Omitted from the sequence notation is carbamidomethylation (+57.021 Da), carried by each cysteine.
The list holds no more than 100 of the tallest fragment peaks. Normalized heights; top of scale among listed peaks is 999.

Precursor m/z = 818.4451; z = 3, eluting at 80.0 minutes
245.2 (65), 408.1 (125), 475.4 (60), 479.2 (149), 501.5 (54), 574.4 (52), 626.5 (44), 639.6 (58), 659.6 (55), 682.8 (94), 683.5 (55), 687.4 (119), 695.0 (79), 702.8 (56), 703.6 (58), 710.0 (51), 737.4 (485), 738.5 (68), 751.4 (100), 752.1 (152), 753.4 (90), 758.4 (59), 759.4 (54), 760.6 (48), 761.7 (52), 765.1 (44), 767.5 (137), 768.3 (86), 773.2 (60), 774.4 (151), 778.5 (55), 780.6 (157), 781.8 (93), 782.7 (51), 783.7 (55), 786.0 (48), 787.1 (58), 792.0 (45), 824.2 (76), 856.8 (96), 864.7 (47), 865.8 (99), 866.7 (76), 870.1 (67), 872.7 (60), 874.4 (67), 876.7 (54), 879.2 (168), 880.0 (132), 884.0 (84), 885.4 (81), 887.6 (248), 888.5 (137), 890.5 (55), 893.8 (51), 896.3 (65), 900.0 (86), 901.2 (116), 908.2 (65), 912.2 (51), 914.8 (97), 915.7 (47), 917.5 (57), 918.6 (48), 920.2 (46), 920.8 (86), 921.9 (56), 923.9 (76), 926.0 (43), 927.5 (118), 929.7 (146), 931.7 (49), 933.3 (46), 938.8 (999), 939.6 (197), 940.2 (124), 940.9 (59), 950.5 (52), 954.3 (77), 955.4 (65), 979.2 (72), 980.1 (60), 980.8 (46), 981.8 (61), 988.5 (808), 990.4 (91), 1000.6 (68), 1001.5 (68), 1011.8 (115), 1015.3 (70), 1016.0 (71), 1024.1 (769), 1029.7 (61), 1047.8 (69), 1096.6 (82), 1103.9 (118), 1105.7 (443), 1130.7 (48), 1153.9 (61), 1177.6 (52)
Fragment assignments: 475.4 y4 | 574.4 y5 | 687.4 y6 | 1000.6 y9 | 703.6 y12 2+ | 767.5 y13 2+ | 938.8 y16 2+ | 988.5 y17 2+ | 1024.1 y18 2+ | 682.8 y18 3+ | 737.4 y19 3+ | 245.2 b2 | 408.1 b3 | 479.2 b4 | 1177.6 b10 | 884.0 b15 2+ | 990.4 b17 2+ | 1103.9 b19 2+ | 879.2 y15-H2O 2+ | 929.7 y16-H2O 2+
Top candidate: DEYAVTQLKEFEGKKLVNITK, 99%
Error: -3.2 ppm | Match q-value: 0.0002 | Taxon: Schizosaccharomyces pombe

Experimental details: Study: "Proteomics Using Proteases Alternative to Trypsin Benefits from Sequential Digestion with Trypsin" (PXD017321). The material is from Schizosaccharomyces pombe OY26. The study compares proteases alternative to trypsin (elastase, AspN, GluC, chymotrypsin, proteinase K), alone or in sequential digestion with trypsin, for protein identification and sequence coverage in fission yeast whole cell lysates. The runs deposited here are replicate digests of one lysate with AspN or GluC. The sample: strain: oy26; material: whole cell lysate; extract: in-gel digest with AspN. The proteins underwent Asp-N digestion. Fragmentation: CID; instrument: LTQ Orbitrap Elite. MS2 resolution: low (0.5 m/z tolerance).